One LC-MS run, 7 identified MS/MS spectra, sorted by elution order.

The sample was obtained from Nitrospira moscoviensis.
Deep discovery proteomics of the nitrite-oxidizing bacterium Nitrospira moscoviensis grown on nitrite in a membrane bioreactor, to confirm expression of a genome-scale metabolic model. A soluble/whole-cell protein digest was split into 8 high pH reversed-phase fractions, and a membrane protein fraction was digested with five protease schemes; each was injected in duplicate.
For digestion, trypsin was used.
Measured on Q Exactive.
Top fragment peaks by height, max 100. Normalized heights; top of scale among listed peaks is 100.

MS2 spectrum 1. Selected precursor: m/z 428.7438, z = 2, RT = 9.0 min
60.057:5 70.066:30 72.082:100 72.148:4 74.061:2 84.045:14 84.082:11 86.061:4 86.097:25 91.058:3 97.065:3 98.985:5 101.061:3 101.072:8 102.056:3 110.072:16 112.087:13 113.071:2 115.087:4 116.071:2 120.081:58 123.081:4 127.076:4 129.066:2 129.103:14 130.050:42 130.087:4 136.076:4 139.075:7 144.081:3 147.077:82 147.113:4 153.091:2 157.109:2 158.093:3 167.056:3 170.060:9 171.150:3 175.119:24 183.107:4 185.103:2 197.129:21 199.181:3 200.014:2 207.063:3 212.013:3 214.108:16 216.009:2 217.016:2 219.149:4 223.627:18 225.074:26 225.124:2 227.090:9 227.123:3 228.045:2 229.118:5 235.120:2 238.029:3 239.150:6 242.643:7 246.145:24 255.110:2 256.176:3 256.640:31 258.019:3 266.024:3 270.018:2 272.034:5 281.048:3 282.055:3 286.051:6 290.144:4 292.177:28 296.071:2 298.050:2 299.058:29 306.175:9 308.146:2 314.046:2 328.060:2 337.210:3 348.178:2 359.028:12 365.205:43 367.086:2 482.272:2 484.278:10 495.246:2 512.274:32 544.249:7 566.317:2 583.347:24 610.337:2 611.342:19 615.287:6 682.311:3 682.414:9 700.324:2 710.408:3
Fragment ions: 147.077 -> y1, 246.145 -> y2, 365.205 -> b3, 512.274 -> b4, 256.640 -> b4^2, 611.342 -> b5, 306.175 -> b5^2, 710.408 -> b6, 129.066 -> y1-H2O, 130.050 -> y1-NH3, 229.118 -> y2-NH3, 348.178 -> b3-NH3, 495.246 -> b4-NH3, 337.210 -> a3, 484.278 -> a4, 583.347 -> a5, 682.414 -> a6, 72.082 -> immonium V, 84.045 -> immonium Q-NH3, 101.072 -> immonium Q, 110.072 -> immonium H, 112.087 -> immonium R-NH3, 120.081 -> immonium F
Best hit: RAHFVVQ - 0.85
Monoisotopic mass: 855.4715 Da | From protein: Peptidoglycan-associated lipoprotein (pal, A0A0K2GHI1) | Residues: 227-233

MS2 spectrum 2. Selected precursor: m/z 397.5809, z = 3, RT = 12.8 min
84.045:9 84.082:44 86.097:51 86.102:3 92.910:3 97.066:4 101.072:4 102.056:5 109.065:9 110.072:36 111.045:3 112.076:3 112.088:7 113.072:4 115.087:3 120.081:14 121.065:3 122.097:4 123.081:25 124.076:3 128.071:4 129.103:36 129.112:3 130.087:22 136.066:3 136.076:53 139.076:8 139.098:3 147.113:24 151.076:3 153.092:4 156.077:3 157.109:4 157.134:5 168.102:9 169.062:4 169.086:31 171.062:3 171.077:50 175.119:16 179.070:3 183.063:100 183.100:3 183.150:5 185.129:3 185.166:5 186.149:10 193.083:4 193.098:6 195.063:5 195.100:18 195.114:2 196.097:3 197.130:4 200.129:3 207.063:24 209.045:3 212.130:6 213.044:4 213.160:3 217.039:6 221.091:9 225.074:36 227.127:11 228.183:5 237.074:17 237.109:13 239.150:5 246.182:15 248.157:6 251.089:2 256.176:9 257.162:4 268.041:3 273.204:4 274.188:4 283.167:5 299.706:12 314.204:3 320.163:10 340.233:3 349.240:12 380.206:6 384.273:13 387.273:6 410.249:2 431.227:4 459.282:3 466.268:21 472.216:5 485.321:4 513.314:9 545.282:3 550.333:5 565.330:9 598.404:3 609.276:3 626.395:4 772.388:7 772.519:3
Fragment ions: 147.113 -> y1, 246.182 -> y2, 466.268 -> y4, 565.330 -> y5, 283.167 -> y5^2, 256.176 -> b2, 384.273 -> b3, 513.314 -> b4, 257.162 -> b4^2, 626.395 -> b5, 129.103 -> y1-H2O, 130.087 -> y1-NH3, 459.282 -> y8-H2O^2, 239.150 -> b2-NH3, 120.081 -> b2-NH3^2, 248.157 -> b4-H2O^2, 129.112 -> a1, 228.183 -> a2, 485.321 -> a4, 598.404 -> a5, 320.163 -> internal VGY, 84.045 -> immonium E-H2O, 84.082 -> immonium K-NH3, 86.097 -> immonium L/I, 102.056 -> immonium E, 112.088 -> immonium R-NH3, 136.076 -> immonium Y
Best hit: RVKELVGYVK - 0.99
Monoisotopic mass: 1189.7183 Da | From protein: ATP citrate lyase, alpha subunit (aclA, A0A0K2G940) | Residues: 501-510

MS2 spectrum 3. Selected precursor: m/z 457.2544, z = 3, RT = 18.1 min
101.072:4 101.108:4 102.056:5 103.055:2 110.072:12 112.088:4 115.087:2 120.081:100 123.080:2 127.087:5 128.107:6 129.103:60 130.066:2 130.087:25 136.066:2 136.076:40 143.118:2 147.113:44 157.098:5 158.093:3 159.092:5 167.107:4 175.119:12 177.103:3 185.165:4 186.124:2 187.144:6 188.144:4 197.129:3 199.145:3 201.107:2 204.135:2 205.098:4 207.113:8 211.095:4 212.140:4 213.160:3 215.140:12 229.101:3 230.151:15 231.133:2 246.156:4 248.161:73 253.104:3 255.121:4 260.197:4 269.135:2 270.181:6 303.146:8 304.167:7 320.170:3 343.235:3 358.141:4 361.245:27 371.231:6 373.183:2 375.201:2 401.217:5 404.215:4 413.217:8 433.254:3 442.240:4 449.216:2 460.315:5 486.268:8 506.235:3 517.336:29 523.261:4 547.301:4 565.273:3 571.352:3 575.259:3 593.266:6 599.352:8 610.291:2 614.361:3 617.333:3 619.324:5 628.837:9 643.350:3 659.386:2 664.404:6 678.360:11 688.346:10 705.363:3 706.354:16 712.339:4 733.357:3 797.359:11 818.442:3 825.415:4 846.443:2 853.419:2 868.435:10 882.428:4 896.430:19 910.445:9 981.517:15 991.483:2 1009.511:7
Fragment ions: 147.113 -> y1, 248.161 -> y2, 361.245 -> y3, 460.315 -> y4, 517.336 -> y5, 664.404 -> y6, 547.301 -> y10^2, 628.837 -> y11^2, 433.254 -> b3, 619.324 -> b5, 706.354 -> b6, 853.419 -> b7, 910.445 -> b8, 1009.511 -> b9, 129.103 -> y1-H2O, 130.087 -> y1-NH3, 230.151 -> y2-H2O, 231.133 -> y2-NH3, 343.235 -> y3-H2O, 688.346 -> b6-H2O, 678.360 -> a6, 981.517 -> a9, 157.098 -> internal GV, 177.103 -> internal FG-CO, 185.165 -> internal VI-CO, 187.144 -> internal IT-CO, 197.129 -> internal IT-H2O, 205.098 -> internal FG, 213.160 -> internal VI, 215.140 -> internal IT, 270.181 -> internal GVI, 304.167 -> internal FGV, 320.170 -> internal YR, 371.231 -> internal GVIT, 449.216 -> internal YRE, 506.235 -> internal YREG, 101.108 -> immonium K, 102.056 -> immonium E, 112.088 -> immonium R-NH3, 120.081 -> immonium F, 136.076 -> immonium Y
Best hit: LYREGSFGVITK - 0.99
Monoisotopic mass: 1368.7402 Da | From protein: ATP citrate lyase, alpha subunit (aclA, A0A0K2G940) | Residues: 164-175

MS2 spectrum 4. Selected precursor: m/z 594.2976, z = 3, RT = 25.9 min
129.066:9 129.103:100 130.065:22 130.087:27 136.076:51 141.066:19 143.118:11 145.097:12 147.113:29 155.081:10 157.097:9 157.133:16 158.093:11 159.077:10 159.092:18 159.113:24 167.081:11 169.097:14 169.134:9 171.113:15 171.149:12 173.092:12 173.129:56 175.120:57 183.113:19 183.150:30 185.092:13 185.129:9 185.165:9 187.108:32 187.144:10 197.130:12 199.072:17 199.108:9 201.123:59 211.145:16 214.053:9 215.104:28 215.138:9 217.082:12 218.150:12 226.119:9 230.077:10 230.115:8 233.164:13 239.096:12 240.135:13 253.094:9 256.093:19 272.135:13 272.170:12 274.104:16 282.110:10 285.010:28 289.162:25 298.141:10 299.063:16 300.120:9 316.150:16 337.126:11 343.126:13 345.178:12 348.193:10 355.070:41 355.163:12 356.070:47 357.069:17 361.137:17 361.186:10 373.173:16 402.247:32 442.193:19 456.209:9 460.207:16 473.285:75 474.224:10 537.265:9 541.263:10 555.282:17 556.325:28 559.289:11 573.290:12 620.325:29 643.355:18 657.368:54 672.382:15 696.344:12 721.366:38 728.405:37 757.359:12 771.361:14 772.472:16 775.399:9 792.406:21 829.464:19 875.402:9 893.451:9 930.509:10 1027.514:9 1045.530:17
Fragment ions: 175.120 -> y1, 289.162 -> y2, 402.247 -> y3, 473.285 -> y4, 620.325 -> y5, 721.366 -> y6, 361.186 -> y6^2, 792.406 -> y7, 893.451 -> y8, 201.123 -> b2, 474.224 -> b5, 573.290 -> b6, 158.093 -> y1-NH3, 272.135 -> y2-NH3, 556.325 -> y5-CH4SO, 657.368 -> y6-CH4SO, 728.405 -> y7-CH4SO, 930.509 -> y9-CH4SO, 1045.530 -> y10-CH4SO, 183.113 -> b2-H2O, 240.135 -> b3-H2O, 456.209 -> b5-H2O, 555.282 -> b6-H2O, 173.129 -> a2, 256.093 -> internal GTD-H2O, 274.104 -> internal GTD, 298.141 -> internal TDV-H2O, 316.150 -> internal TDV, 361.137 -> internal SGTD, 373.173 -> internal GTDV
Best hit: LSGTDVVDTTATM(+15.99)ALNR - 0.98
Monoisotopic mass: 1779.8673 Da | From protein: Large ribosomal subunit protein bL35 (rpmI, A0A0K2G751) | Residues: 43-59

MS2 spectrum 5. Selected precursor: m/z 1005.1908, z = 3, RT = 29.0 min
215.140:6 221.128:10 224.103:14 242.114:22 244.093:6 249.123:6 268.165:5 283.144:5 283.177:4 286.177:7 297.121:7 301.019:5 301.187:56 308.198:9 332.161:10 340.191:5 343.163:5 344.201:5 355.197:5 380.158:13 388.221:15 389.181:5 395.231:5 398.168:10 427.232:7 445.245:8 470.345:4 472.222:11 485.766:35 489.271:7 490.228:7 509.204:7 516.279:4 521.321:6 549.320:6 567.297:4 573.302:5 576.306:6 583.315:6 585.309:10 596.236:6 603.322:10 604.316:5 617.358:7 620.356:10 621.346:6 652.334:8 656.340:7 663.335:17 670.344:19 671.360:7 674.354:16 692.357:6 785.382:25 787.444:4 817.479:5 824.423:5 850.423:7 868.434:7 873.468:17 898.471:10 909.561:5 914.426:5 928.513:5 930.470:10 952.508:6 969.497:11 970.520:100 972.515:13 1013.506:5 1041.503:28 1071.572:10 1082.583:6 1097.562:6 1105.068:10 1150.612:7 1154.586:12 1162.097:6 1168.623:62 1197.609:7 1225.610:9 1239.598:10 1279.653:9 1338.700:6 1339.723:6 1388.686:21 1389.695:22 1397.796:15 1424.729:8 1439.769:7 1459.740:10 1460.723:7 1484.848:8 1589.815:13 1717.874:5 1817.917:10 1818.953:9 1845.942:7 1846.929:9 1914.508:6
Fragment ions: 301.187 -> y3, 388.221 -> y4, 489.271 -> y5, 576.306 -> y6, 663.335 -> y7, 873.468 -> y9, 970.520 -> y10, 485.766 -> y10^2, 1071.572 -> y11, 1168.623 -> y12, 1424.729 -> y14, 1105.068 -> y21^2, 692.357 -> b7, 1589.815 -> b15, 1717.874 -> b16, 1845.942 -> b17, 283.177 -> y3-H2O, 952.508 -> y10-H2O, 1150.612 -> y12-H2O, 1279.653 -> y13-NH3, 242.114 -> b3-H2O, 389.181 -> b4-H2O, 490.228 -> b5-H2O, 603.322 -> b6-H2O, 674.354 -> b7-H2O, 787.444 -> b8-H2O, 850.423 -> b16-H2O^2, 1013.506 -> b19-H2O^2, 215.140 -> internal TL, 221.128 -> internal TF-CO, 244.093 -> internal DQ, 249.123 -> internal TF, 268.165 -> internal TLA-H2O, 286.177 -> internal TLA, 308.198 -> internal PPL, 343.163 -> internal VDQ, 395.231 -> internal PPLS, 583.315 -> internal PPLSST
Best hit: GTTFTLALPDRTTVDQQPTPPLSSTSPGK - 0.90
Monoisotopic mass: 3012.5404 Da | From protein: histidine kinase (NITMOv2_1387, A0A0K2GAB1) | Residues: 699-727

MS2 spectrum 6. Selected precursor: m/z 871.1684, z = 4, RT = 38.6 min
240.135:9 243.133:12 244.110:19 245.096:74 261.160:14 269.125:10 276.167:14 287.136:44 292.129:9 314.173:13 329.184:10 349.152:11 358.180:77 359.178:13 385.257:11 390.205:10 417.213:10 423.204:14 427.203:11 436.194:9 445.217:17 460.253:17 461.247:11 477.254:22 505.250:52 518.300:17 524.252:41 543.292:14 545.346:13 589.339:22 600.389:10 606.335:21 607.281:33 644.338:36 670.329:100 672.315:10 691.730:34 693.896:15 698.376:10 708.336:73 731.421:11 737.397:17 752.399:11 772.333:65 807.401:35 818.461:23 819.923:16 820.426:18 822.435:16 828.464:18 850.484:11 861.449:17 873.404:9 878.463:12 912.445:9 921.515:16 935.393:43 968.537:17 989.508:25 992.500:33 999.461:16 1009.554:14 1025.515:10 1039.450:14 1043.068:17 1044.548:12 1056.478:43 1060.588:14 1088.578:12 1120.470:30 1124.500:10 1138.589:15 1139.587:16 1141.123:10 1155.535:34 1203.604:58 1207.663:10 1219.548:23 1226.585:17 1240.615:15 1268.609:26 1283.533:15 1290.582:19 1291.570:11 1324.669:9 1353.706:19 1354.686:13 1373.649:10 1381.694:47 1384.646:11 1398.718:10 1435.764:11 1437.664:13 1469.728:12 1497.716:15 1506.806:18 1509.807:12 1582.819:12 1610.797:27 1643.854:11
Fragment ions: 276.167 -> y2, 423.204 -> y3, 524.252 -> y4, 772.333 -> y6, 935.393 -> y7, 1120.470 -> y9, 1283.533 -> y10, 287.136 -> b3, 1384.646 -> b11, 1497.716 -> b12, 1610.797 -> b13, 460.253 -> y4-CH4SO, 708.336 -> y6-CH4SO, 999.461 -> y8-CH4SO, 1056.478 -> y9-CH4SO, 1219.548 -> y10-CH4SO, 1290.582 -> y11-CH4SO, 269.125 -> b3-H2O, 1469.728 -> a12
Best hit: TQGWETSFRYQIIKELFAYGQYTM(+15.99)TM(+15.99)TR - 0.90
Monoisotopic mass: 3480.6482 Da | From protein: Putative Vitamin B12 transporter BtuB (NITMOv2_1830, A0A0K2GBC1) | Residues: 537-564

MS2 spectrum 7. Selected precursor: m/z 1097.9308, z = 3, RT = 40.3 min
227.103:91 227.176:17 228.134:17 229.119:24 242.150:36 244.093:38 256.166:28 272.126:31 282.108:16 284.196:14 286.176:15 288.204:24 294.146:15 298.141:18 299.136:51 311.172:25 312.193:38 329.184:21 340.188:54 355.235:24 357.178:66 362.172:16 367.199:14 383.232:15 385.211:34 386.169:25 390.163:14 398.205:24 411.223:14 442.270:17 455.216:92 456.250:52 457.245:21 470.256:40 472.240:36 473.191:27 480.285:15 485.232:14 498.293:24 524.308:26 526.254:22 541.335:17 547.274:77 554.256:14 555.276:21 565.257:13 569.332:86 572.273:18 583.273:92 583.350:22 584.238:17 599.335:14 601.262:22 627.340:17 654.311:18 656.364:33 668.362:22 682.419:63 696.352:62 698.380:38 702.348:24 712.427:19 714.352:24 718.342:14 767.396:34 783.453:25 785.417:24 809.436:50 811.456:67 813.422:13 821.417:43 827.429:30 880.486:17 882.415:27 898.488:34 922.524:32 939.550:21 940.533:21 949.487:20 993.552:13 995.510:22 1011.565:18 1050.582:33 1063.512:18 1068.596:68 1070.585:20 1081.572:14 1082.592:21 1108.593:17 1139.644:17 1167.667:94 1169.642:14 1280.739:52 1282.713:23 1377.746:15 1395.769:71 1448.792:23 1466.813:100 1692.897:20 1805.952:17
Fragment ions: 286.176 -> y3, 256.166 -> b3, 385.211 -> b4, 456.250 -> b5, 569.332 -> b6, 682.419 -> b7, 811.456 -> b8, 939.550 -> b9, 1068.596 -> b10, 1167.667 -> b11, 1280.739 -> b12, 1395.769 -> b13, 698.380 -> b13^2, 1466.813 -> b14, 1692.897 -> b16, 1081.572 -> b20^2, 367.199 -> b4-H2O, 922.524 -> b9-NH3, 1050.582 -> b10-H2O, 1377.746 -> b13-H2O, 1448.792 -> b14-H2O, 541.335 -> a6, 272.126 -> internal AEA, 298.141 -> internal APE, 311.172 -> internal LQS-H2O, 329.184 -> internal LQS, 340.188 -> internal PEI, 355.235 -> internal QIL, 357.178 -> internal IDQ, 390.163 -> internal QSSS, 411.223 -> internal APEI, 442.270 -> internal LLQS, 455.216 -> internal PEID, 583.273 -> internal PEIDQ
Best hit: ALAEALLEKEVLDAPEIDQILLQSSSQTVPA - 0.99
Monoisotopic mass: 3290.7497 Da | From protein: ATP-dependent zinc metalloprotease FtsH (ftsH, A0A0K2GB75) | Residues: 573-603